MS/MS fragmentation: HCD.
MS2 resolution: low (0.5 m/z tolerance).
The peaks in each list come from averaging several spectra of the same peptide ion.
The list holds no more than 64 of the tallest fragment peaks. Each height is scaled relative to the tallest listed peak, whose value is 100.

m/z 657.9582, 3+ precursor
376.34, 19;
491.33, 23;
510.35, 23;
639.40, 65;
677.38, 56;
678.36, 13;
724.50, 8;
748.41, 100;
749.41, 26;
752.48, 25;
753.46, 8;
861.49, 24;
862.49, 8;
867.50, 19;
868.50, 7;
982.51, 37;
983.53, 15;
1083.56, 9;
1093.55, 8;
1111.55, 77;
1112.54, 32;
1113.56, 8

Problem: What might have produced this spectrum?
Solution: HGLAMEIDDEIAADDNDK (confident)

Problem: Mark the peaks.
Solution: y3 = 376.34, y4 = 491.33, b5 = 510.35, b6 = 639.40, y6 = 677.38, y6 iso1 = 678.36, a7 = 724.50, y7 = 748.41, y7 iso1 = 749.41, b7 = 752.48, b7 iso1 = 753.46, y8 = 861.49, y8 iso1 = 862.49, b8 = 867.50, b8 iso1 = 868.50, b9 = 982.51, b9 iso1 = 983.53, a10 = 1083.56, b10-H2O = 1093.55, b10 = 1111.55, b10 iso1 = 1112.54

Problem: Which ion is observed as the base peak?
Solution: mz=748.41; ion=y7; description=the last 7 residues (AADDNDK), charge 1+

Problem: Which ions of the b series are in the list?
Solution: b5, b6, b7, b8, b9 and b10.

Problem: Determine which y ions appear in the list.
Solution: y3, y4, y6, y7 and y8.

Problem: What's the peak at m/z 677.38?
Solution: m/z 677.38 represents y6, namely the last 6 residues (ADDNDK), charge 1+.